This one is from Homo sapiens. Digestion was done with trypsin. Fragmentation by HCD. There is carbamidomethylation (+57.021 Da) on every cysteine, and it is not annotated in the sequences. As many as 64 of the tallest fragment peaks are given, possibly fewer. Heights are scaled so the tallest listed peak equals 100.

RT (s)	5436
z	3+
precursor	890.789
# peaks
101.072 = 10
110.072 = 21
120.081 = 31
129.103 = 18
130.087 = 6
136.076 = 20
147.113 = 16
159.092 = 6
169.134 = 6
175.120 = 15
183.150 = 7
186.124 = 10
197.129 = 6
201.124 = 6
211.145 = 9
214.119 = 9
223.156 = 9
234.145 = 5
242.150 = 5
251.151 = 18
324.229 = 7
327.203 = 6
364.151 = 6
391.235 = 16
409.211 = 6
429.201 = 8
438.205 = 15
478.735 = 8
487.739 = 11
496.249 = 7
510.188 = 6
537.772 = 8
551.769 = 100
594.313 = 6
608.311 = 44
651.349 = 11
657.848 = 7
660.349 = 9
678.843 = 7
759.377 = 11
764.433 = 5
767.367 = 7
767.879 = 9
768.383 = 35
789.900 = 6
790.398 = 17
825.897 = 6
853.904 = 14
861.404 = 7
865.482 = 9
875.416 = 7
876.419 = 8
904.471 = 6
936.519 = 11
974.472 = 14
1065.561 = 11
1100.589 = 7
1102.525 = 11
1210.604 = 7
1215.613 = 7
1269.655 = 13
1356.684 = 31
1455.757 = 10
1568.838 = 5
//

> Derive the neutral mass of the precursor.
2669.345 Da, found by subtracting 1.00728 from the m/z and multiplying the difference by 3.

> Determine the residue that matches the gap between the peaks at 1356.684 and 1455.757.
A gap of 99.073 fits valine (V), residue mass 99.068.

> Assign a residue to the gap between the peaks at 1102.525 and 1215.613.
Spacing 113.088 -> leucine or isoleucine (L/I), residue mass 113.084.

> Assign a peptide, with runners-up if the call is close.
HLAEHADTVQLVSGFEATINKFDK
ID confidence: 0.99

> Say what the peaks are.
147.113: y1; 409.211: y3; 651.349: y5; 764.433: y6; 865.482: y7; 936.519: y8; 1065.561: y9; 1269.655: y11; 1356.684: y12; 678.843: y12^2+; 1455.757: y13; 1568.838: y14; 1210.604: y22^2+; 251.151: b2; 438.205: b8^2+; 974.472: b9; 487.739: b9^2+; 1102.525: b10; 551.769: b10^2+; 1215.613: b11; 608.311: b11^2+; 657.848: b12^2+; 129.103: y1-H2O; 130.087: y1-NH3; 429.201: b8-H2O^2+; 478.735: b9-H2O^2+; 223.156: a2; 201.124: internal TV; 242.150: internal QL; 101.072: immonium Q; 110.072: immonium H; 120.081: immonium F

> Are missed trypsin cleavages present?
The peptide has 1, after K21.

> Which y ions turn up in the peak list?
y1, y3, y5, y6, y7, y8, y9, y11, y12, y13, y14 and y22.